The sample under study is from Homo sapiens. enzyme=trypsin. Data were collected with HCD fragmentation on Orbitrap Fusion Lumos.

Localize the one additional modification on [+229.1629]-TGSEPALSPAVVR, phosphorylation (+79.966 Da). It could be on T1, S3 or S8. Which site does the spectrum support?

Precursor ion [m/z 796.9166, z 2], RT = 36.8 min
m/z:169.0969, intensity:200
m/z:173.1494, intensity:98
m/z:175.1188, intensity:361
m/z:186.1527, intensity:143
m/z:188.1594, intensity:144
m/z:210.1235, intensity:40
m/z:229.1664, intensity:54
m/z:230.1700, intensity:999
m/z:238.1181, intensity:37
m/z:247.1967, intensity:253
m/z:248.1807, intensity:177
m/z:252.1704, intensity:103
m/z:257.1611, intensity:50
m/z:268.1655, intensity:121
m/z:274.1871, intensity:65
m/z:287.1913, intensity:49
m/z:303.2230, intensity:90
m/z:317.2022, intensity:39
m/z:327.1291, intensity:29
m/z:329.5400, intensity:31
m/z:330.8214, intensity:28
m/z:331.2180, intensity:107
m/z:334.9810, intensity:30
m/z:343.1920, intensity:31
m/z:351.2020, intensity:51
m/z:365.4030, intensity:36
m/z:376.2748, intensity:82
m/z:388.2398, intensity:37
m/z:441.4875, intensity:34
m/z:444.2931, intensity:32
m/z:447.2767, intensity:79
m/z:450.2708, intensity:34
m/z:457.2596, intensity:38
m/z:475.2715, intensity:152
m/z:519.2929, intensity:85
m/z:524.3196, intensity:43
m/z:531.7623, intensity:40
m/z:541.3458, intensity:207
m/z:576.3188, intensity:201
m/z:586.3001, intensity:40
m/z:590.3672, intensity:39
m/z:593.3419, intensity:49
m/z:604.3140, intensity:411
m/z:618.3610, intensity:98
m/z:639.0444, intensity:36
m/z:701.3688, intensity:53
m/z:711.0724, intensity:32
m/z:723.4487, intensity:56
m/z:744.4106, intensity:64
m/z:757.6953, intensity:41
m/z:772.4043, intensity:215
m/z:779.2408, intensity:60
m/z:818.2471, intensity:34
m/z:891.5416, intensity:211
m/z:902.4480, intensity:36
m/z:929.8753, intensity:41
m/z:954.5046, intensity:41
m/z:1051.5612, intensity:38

The modification is on S8: [+229.1629]-TGSEPALS[+79.9663]PAVVR. S8 accounts for b3 at 475.2715, b4 at 604.3140 and b6 at 772.4043, which S3 cannot do. Compatible with b3 at 475.2715, b4 at 604.3140 and b6 at 772.4043: S8. Not compatible: T1.

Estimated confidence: firm
Peaks accounted for:
| m/z | ion |
|---|---|
| 175.1188 | y1 |
| 274.1871 | y2 |
| 444.2931 | y4 |
| 541.3458 | y5 |
| 331.2180 | b1 |
| 388.2398 | b2 |
| 475.2715 | b3 |
| 604.3140 | b4 |
| 701.3688 | b5 |
| 772.4043 | b6 |
| 257.1611 | y2-NH3 |
| 524.3196 | y5-NH3 |
| 723.4487 | y7-H3PO4 |
| 891.5416 | y9-H3PO4 |
| 457.2596 | b3-H2O |
| 586.3001 | b4-H2O |
| 954.5046 | b8-H3PO4 |
| 1051.5612 | b9-H3PO4 |
| 303.2230 | a1 |
| 447.2767 | a3 |
| 576.3188 | a4 |
| 744.4106 | a6 |
| 268.1655 | internal PAV |
| 230.1700 | cleaved tag |